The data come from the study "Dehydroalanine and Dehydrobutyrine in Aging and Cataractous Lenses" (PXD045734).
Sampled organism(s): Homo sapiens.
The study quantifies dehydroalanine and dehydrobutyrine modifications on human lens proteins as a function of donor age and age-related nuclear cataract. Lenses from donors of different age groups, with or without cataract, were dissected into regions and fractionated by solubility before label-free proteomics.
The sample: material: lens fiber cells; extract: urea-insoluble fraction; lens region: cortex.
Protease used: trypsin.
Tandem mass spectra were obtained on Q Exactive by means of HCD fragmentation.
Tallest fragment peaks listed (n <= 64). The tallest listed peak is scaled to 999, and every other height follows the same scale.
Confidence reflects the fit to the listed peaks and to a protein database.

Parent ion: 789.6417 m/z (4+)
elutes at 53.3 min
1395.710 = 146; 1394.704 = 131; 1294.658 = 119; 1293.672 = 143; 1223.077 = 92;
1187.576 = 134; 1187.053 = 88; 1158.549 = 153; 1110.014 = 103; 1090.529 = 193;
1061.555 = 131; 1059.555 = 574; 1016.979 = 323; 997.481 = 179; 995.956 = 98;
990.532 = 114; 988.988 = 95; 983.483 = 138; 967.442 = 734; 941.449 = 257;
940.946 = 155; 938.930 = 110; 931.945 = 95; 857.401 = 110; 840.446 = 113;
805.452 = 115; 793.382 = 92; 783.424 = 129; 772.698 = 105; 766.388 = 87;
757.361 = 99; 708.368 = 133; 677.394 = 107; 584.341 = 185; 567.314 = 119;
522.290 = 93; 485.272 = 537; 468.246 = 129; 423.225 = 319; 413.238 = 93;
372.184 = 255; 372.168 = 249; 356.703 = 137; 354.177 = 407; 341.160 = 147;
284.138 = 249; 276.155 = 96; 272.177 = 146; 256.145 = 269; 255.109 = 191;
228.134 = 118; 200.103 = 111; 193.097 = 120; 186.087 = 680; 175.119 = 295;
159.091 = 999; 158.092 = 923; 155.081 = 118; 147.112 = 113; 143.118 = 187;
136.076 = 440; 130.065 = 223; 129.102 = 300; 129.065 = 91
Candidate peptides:
1. [Carbamidomethyl]-AGSVLVQAGPWVGYEQANC[Carbamidomethyl]KGEQFVFEK (moderate, 70%)
2. none of these (very low, 30%)
Fragment annotation:
- 129.065: b1
- 129.102: y1-H2O
- 136.076: Y immonium
- 147.112: y1
- 155.081: int GP
- 158.092: a2
- 159.091: W immonium
- 186.087: b2
- 200.103: int QA
- 228.134: int VQ
- 255.109: b3-H2O
- 256.145: int PW-CO
- 276.155: y2
- 284.138: int PW
- 341.160: int GPW
- 354.177: b4-H2O
- 372.184: b4
- 423.225: y3
- 485.272: b5
- 522.290: y4
- 584.341: b6
- 772.698: y19^3
- 783.424: b8
- 840.446: b9
- 857.401: y14^2
- 938.930: y15^2
- 967.442: y16^2
- 983.483: y8
- 1016.979: y17^2
- 1110.014: y18^2
- 1158.549: y19^2
- 1187.053: y20^2